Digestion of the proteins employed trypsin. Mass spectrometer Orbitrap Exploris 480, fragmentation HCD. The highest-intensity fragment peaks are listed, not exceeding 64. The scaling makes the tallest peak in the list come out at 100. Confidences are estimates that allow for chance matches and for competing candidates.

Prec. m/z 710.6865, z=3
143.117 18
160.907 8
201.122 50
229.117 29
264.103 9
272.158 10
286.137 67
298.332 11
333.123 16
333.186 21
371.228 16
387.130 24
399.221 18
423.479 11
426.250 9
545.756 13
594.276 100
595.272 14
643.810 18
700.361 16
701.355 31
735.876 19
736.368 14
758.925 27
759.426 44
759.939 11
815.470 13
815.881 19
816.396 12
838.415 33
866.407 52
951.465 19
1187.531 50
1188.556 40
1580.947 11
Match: DLGITC[+57.0215]ALVPHDHPGVDTGR (99%)
Matched intensity: 68%
Bond coverage: 12 of 19
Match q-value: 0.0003
Observed mass: 2129.038 Da
Ions assigned: 594.276 is y11^2, 286.137 is b3, 866.407 is y16^2, 201.122 is a2, 1187.531 is y11, 838.415 is y8, 701.355 is y7, 229.117 is b2, 333.186 is y3, 951.465 is y18^2, 735.876 is y14^2, 815.881 is y15^2, 643.810 is y12^2, 399.221 is b4, 700.361 is y13^2, 333.123 is internal-TC[+57.0215]A, 371.228 is a4, 545.756 is y10^2, 272.158 is internal-GIT